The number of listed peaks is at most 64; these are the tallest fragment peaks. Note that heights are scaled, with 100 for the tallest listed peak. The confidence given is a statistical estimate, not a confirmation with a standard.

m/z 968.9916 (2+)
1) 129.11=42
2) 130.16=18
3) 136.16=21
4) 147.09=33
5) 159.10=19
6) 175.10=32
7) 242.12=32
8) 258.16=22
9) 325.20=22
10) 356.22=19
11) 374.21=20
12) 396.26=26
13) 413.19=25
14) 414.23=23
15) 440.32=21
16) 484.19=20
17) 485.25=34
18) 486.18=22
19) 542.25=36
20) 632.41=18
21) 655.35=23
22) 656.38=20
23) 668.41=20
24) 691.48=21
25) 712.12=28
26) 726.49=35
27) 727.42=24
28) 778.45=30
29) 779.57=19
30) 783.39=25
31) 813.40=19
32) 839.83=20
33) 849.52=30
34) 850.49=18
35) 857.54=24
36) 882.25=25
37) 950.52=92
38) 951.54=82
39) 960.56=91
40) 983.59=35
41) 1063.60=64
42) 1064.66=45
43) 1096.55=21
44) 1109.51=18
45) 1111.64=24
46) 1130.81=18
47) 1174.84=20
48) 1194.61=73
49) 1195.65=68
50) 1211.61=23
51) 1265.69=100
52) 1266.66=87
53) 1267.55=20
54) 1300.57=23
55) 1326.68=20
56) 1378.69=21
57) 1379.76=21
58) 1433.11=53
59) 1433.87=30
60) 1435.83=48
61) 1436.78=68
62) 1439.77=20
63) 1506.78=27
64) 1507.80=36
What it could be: {"QSGSAAGLAMITASGATVTSR": 0.99}
Calculated mass: 1935.9684 Da | Precursor mass error: +0.1 ppm | Explained intensity: 44% | Cleavages seen: 11 of 20 | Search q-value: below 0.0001 | Taxon: Mus musculus | Observed mass: 1935.969 Da | Stretches of unproven order: Q1-A5, G15-S20
Peak annotations: 175.10: y1, 413.19: b5-H2O, 484.19: b6-H2O, 485.25: b6-NH3, 542.25: b7-NH3, 655.35: b8-NH3, 691.48: y7, 778.45: y8, 779.57: y8 13C, 849.52: y9, 850.49: y9 13C, 950.52: y10, 1063.60: y11, 1064.66: y11 13C, 1194.61: y12, 1195.65: y12 13C, 1265.69: y13, 1266.66: y13 13C, 1378.69: y14, 1379.76: y14 13C, 1435.83: y15, 1506.78: y16

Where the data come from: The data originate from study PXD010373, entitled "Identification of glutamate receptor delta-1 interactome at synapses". Sample organism: Mus musculus. Conditions of this sample: strain: Swiss; material: brain synaptic membrane fraction; time: postnatal day 15; extract: immunoprecipitation, on-bead tryptic digest. Protein cleavage by trypsin. The fragmentation method was HCD, and the measurements were made on Orbitrap Fusion Lumos. Fragment tolerance: 0.5 m/z.